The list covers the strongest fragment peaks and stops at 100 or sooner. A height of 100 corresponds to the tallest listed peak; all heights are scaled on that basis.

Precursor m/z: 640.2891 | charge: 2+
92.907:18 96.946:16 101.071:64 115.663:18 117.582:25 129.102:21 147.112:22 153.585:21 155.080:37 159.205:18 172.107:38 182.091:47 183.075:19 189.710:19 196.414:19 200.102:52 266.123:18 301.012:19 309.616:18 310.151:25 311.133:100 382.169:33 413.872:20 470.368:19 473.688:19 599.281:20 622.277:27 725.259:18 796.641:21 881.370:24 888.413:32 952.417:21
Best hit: QAQAMQEQM[Oxidation]AK
Reliability: high
Also possible: QAQAM[Oxidation]QEQMAK - very low
The peaks do not settle the modification site.
Molecular formula: C50H86N16O19S2
Calculated monoisotopic mass: 1278.5697 Da
Intensity explained: 59%
Protein match: Nucleoid-associated protein NITMOv2_0205 (ybaB, A0A0K2G6T8)
Annotated peaks for the first candidate: y1 147.112 | y5 622.277 | y7 881.370 | y8 952.417 | b2 200.102 | y1-H2O 129.102 | y8-CH4SO 888.413 | b2-H2O 182.091 | b2-NH3 183.075 | b3-H2O 310.151 | b3-NH3 311.133 | b4-NH3 382.169 | a1 101.071 | a2 172.107

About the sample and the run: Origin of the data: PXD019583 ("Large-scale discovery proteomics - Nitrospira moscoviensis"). The biological material was derived from Nitrospira moscoviensis. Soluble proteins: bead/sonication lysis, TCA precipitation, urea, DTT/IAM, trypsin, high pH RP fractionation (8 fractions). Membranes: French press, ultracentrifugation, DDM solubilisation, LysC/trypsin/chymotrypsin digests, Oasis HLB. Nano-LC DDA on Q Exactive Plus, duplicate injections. The sample: run type: fraction series; strain: M-1; genome: NZ_CP011801.1; material: cells; medium: NOB mineral salts medium with nitrite; setting: membrane bioreactor, steady state; extract: soluble protein fraction, high pH reversed-phase fractionated; fraction: high pH fraction 2. The proteins had been digested by trypsin.